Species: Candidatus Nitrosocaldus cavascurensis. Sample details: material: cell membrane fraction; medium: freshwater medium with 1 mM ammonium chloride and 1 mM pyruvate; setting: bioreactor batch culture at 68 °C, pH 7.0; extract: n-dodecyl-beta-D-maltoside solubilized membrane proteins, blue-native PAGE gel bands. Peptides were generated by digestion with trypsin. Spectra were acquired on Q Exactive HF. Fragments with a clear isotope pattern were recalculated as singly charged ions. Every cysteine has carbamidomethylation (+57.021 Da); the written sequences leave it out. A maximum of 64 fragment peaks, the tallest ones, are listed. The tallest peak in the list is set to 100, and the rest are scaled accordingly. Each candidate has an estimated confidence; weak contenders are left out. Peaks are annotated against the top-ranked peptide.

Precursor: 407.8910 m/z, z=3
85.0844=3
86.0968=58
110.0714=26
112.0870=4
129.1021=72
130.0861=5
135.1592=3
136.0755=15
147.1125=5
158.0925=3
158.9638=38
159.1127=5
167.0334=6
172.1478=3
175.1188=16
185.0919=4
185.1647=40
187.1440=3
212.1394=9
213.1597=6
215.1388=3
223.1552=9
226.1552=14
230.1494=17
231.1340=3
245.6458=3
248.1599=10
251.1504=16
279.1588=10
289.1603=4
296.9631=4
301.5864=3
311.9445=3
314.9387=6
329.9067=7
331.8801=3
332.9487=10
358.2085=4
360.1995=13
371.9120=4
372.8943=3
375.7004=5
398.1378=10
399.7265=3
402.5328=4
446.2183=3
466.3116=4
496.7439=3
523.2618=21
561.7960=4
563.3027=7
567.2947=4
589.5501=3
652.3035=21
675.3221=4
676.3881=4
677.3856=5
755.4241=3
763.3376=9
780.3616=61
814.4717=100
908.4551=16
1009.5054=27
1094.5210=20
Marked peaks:
y(1) 175.1188
y(2) 289.1603
y(3) 360.1995
y(4) 523.2618
y(5) 652.3035
y(6) 780.3616
y(7) 908.4551
y(8) 1009.5054
y(9) 2+ 561.7960
b(2) 213.1597
y(1)-NH3 158.0925
y(6)-NH3 763.3376
y(7)-NH3 2+ 446.2183
y(8)-NH3 2+ 496.7439
a(2) 185.1647
internal TKQ 358.2085
L/I immonium 86.0968
R-NH3 immonium 112.0870
Y immonium 136.0755
Likeliest peptide: VITKQEYANR
Certainty: 99%
Modifications: none
Precursor error: -0.1 ppm
Share of listed intensity explained: 40%
Source protein: Ammonia monooxygenase subunit B (amoB, A0A2I7UGI0)
Protein's organism: Candidatus Nitrosocaldus
Observed mass: 1220.651 Da
Residues the ladder does not order: none